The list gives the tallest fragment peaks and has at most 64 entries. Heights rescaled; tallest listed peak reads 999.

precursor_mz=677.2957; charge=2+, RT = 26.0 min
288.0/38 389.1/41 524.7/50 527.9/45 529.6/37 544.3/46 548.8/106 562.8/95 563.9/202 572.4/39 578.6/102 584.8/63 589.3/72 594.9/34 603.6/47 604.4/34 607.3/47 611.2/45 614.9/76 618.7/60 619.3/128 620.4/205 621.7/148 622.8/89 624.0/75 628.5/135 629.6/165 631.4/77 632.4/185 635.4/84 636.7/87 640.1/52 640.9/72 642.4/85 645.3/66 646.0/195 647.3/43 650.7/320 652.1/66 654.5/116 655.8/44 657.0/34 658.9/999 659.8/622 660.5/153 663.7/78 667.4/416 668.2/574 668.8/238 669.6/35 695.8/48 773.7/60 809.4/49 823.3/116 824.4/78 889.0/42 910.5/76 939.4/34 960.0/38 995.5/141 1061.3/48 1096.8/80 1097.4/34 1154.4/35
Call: QETGDDGFDLEK 90%
Elemental formula: C56H84N14O25
Monoisotopic mass: 1352.5732 Da
Precursor mass error: +2.7 ppm
Explained intensity: 17%
Bond coverage: 5 of 11
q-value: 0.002
Measured neutral mass: 1352.577 Da
Annotation:
668.2 → p-H2O 2+
646.0 → b6
995.5 → y9
823.3 → y7
548.8 → y10 2+
824.4 → y7 iso1
1061.3 → b10-NH3
389.1 → y3

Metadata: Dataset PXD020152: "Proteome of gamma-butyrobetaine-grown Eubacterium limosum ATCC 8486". The origin of the sample is Eubacterium limosum. Protein cleavage by trypsin. Acquisition instrument: Orbitrap Fusion. Fragment masses are of low resolution, good to about 0.5 m/z.